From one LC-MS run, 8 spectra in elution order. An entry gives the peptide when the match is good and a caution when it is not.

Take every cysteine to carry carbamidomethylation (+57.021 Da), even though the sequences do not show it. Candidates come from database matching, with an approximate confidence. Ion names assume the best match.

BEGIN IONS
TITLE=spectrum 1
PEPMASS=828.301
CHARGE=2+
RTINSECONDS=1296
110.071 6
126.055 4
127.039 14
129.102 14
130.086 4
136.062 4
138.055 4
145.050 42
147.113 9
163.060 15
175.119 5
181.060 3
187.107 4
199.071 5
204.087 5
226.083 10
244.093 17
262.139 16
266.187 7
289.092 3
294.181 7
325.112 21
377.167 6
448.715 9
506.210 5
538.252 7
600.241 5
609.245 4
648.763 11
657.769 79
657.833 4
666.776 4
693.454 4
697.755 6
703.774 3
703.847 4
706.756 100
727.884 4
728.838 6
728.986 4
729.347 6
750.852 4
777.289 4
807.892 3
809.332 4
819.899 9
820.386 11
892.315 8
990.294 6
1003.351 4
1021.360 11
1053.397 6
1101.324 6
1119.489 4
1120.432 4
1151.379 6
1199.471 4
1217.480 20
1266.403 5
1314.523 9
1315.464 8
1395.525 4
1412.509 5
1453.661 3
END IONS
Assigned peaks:
147.113,y1+ +K
262.139,y2+ +D
377.167,y3+ +D
506.210,y4+ +E
990.294,y8+
1315.464,y11+ +PVE
1412.509,y12+ +P
706.756,y12++
244.093,b2+ +EN
129.102,y1-H2O+
130.086,y1-NH3+
777.289,y7-H3PO4+
892.315,y8-H3PO4+
1021.360,y9-H3PO4+
1101.324,y9-H2O+
1120.432,y10-H3PO4+
1217.480,y11-H3PO4+
609.245,y11-H3PO4++
1314.523,y12-H3PO4+
657.769,y12-H3PO4++
697.755,y12-H2O++
226.083,b2-H2O+
294.181,int. PPV
538.252,int. PPVED
Sequence: ENPPVEDS(ph)SDEDDK - 55%; else ENPPVEDSS(ph)DEDDK - 40%
The peaks do not settle the modification site.
Organism: Mus musculus

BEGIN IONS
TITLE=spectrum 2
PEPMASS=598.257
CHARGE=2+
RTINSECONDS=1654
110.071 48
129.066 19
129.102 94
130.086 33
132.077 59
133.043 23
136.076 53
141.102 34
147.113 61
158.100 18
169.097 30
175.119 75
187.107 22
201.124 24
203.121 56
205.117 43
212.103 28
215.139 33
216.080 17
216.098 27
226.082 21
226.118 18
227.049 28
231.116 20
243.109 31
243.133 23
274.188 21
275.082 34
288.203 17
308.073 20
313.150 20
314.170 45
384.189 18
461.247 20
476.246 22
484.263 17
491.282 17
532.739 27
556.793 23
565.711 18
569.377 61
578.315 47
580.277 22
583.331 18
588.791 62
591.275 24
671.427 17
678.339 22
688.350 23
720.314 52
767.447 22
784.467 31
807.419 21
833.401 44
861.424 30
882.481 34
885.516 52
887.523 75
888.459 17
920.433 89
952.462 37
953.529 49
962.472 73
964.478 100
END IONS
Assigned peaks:
175.119,y1+ +R
274.188,y2+ +V
476.246,y4+ +DS
591.275,y5+ +D
720.314,y6+ +E
833.401,y7+ +L
920.433,y8+ +S
275.082,b2+ +NC
133.043,Imm-C(cam)
Sequence: NCSLEDDSVR isolated at M+1 - 99%
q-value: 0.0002 | Organism: Mus musculus

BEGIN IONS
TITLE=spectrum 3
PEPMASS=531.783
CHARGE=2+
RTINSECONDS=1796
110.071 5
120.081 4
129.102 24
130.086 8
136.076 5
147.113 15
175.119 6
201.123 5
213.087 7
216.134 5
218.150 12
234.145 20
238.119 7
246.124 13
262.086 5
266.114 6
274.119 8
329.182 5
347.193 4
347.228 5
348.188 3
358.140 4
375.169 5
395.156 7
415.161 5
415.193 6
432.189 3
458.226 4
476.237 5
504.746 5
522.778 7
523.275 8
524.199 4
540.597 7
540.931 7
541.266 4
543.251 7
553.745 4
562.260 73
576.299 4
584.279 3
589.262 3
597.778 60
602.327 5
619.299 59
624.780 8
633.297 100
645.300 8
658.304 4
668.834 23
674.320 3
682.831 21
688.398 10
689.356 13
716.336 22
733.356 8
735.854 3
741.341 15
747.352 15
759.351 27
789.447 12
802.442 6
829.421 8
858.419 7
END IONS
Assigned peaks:
147.113,y1+ +K
234.145,y2+ +S
347.228,y3+ +I
688.398,y7+
375.169,b3+ +QYT(-h2o)
432.189,b4+ +G
645.300,b6+ +VN
716.336,b7+ +A
829.421,b8+ +I
129.102,y1-H2O+
130.086,y1-NH3+
216.134,y2-H2O+
274.119,b2-H2O+
358.140,b3-NH3+
415.161,b4-NH3+
522.778,precursor-H2O++
136.076,Imm-Y
523.275,precursor-H2O++ isotope
Sequence: QYT(-h2o)GVNAISK - 30%

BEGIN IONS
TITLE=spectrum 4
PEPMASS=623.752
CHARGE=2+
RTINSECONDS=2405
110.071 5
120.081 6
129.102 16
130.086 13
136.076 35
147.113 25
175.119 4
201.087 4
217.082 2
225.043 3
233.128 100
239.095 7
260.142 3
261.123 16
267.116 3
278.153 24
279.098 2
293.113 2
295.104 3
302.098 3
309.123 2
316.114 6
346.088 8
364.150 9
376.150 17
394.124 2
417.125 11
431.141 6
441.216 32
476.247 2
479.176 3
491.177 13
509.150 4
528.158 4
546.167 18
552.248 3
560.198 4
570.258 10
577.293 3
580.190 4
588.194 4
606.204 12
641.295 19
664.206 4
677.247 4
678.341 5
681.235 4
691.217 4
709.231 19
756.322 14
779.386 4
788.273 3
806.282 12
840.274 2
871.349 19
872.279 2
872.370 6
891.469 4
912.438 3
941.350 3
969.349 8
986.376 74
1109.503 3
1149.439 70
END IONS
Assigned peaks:
147.113,y1+ +K
278.153,y2+ +M
441.216,y3+ +Y
570.258,y4+ +E
641.295,y5+ +A
756.322,y6+ +D
871.349,y7+ +D
986.376,y8+ +D
1149.439,y9+ +Y
261.123,b2+ +PY
376.150,b3+ +D
491.177,b4+ +D
606.204,b5+ +D
677.247,b6+ +A
806.282,b7+ +E
969.349,b8+ +Y
129.102,y1-H2O+
130.086,y1-NH3+
260.142,y2-H2O+
552.248,y4-H2O+
588.194,b5-H2O+
788.273,b7-H2O+
233.128,a2+
941.350,a8+
201.087,int. AE
279.098,int. YD
293.113,int. EY
302.098,int. DDA
316.114,int. DAE
346.088,int. DDD
364.150,int. AEY
394.124,int. YDD
417.125,int. DDDA
431.141,int. DDAE
479.176,int. DAEY
509.150,int. YDDD
136.076,Imm-Y
Sequence: PYDDDAEYMK - 99%
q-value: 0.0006 | Organism: Mus musculus

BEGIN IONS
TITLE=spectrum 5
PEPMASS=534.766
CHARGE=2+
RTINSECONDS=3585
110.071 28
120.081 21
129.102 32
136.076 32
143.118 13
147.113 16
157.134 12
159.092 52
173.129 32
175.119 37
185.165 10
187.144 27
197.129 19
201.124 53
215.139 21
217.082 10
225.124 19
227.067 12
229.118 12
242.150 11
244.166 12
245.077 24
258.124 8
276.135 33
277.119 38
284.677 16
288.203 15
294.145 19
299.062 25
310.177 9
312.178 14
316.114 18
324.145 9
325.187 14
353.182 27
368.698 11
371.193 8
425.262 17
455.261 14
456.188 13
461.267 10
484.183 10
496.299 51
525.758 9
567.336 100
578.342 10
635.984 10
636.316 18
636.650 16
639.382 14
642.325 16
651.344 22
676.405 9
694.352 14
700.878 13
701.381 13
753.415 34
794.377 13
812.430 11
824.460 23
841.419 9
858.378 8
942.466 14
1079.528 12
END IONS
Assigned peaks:
175.119,y1+ +R
312.178,y2+ +H
425.262,y3+ +L
496.299,y4+ +A
567.336,y5+ +A
753.415,y6+ +W
824.460,y7+ +A
245.077,b2+ +ED
316.114,b3+ +A
368.698,y6-NH3++
227.067,b2-H2O+
484.183,b4-H2O+
217.082,a2+
525.758,precursor-H2O++
110.071,Imm-H
159.092,Imm-W
Sequence: EDAWAALHR - 99%
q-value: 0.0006 | Organism: Mus musculus | Termini: one end was not made by the enzyme

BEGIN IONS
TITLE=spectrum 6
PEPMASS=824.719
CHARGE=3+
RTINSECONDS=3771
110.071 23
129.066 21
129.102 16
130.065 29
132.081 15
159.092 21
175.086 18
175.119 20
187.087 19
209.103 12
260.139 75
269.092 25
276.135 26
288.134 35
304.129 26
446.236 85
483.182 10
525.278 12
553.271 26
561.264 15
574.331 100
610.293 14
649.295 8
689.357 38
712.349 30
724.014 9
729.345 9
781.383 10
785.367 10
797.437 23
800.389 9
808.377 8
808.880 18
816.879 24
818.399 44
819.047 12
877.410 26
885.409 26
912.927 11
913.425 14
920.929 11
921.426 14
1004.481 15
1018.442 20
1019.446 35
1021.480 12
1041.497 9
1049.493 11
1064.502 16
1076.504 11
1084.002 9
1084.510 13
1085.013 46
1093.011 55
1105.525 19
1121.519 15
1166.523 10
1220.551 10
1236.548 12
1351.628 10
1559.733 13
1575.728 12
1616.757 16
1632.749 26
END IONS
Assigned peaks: -
Sequence: unidentified

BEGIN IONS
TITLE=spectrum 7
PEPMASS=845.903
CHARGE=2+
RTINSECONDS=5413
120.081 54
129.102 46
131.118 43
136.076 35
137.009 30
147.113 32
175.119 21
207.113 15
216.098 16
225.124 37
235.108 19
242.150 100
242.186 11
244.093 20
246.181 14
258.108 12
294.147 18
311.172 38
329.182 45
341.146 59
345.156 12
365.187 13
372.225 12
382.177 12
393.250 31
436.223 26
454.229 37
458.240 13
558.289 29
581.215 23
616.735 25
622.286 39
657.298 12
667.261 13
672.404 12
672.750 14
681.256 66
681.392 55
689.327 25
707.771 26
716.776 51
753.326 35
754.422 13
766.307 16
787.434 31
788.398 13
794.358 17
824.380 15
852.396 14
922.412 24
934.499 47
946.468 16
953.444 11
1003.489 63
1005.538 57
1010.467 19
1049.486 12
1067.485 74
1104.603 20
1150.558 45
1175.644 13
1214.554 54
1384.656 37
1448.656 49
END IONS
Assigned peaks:
147.113,y1+ +K
294.147,y2+ +M(ox)
365.187,y3+ +A
436.223,y4+ +A
622.286,y6+ +GE
753.326,y7+ +M
852.396,y8+ +V
953.444,y9+ +T
1010.467,y10+ +G
1067.485,y11+ +G
1214.554,y12+ +F
1448.656,y14+ +SF
242.150,b2+ +LQ
329.182,b3+ +S
129.102,y1-H2O+
372.225,y4-CH4SO+
558.289,y6-CH4SO+
689.327,y7-CH4SO+
788.398,y8-CH4SO+
946.468,y10-CH4SO+
1003.489,y11-CH4SO+
1049.486,y11-H2O+
1150.558,y12-CH4SO+
1384.656,y14-CH4SO+
225.124,b2-NH3+
311.172,b3-H2O+
458.240,b4-H2O+
216.098,int. GGT
258.108,int. GEA
382.177,int. SFF
120.081,Imm-F
Sequence: LQSFFGGTVMGEAAM(ox)K isolated at M+1 - 99%
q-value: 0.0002 | Organism: Mus musculus

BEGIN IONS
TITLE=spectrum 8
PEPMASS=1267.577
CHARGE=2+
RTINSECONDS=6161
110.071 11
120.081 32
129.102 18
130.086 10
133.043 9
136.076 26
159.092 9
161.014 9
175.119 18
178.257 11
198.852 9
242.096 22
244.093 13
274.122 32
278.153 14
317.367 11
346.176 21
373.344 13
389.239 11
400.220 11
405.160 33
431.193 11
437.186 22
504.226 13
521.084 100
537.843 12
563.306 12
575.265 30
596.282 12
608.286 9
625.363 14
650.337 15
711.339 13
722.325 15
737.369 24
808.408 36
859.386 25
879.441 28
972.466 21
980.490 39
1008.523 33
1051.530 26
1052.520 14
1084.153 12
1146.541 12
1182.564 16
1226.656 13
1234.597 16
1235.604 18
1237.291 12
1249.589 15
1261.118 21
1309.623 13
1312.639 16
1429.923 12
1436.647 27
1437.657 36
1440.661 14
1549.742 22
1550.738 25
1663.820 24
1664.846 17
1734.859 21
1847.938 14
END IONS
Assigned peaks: -
Sequence: unidentified

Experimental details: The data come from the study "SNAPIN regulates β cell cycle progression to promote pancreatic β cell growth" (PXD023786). The sample derives from Mus musculus. The study asks how SNAPIN promotes pancreatic beta cell growth. Flag-tagged SNAPIN or an empty vector was expressed in mouse Min6 beta cells and immunoprecipitated with Flag beads in triplicate, and the bound proteins were identified by LC-MS/MS to find SNAPIN-interacting proteins. Cleavage enzyme: trypsin. Acquisition details: instrument Orbitrap Fusion Lumos, fragmentation HCD.